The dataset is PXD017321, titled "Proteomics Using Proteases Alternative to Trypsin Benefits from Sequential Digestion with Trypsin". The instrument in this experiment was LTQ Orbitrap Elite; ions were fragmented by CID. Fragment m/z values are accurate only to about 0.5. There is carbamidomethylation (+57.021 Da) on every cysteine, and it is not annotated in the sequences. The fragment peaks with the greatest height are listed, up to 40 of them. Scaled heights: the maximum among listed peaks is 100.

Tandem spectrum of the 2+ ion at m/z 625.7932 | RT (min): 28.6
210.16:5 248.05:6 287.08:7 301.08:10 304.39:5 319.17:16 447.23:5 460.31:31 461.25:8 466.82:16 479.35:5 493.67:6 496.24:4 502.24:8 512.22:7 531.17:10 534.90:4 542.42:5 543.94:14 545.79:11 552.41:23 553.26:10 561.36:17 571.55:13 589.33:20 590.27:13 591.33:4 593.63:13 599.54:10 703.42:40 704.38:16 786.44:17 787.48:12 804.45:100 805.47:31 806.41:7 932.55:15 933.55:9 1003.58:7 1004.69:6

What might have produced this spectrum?
CSAKTNEGVRE (prob. 99%)

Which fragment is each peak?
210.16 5 ?
248.05 6 b2
287.08 7 ?
301.08 10 b3-H2O
304.39 5 y2
319.17 16 b3
447.23 5 b4
460.31 31 y4
461.25 8 y4 isotope
466.82 16 y8^2
479.35 5 ?
493.67 6 ?
496.24 4 ?
502.24 8 y9^2
512.22 7 ?
531.17 10 ?
534.90 4 ?
542.42 5 ?
543.94 14 ?
545.79 11 y10^2
552.41 23 b10^2
553.26 10 ?
561.36 17 ?
571.55 13 ?
589.33 20 y5
590.27 13 ?
591.33 4 ?
593.63 13 ?
599.54 10 ?
703.42 40 y6
704.38 16 y6 isotope
786.44 17 y7-H2O
787.48 12 ?
804.45 100 y7
805.47 31 y7 isotope
806.41 7 ?
932.55 15 y8
933.55 9 y8 isotope
1003.58 7 y9
1004.69 6 ?

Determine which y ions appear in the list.
y2, y4, y5, y6, y7, y8, y9 and y10.

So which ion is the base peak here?
Peak m/z 804.45 -> y7: the last 7 residues (TNEGVRE), charge 1+.

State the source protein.
GTP-binding protein rho1 (rho1, Q09914), residues 160 to 170.

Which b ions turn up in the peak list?
b2, b3, b4 and b10.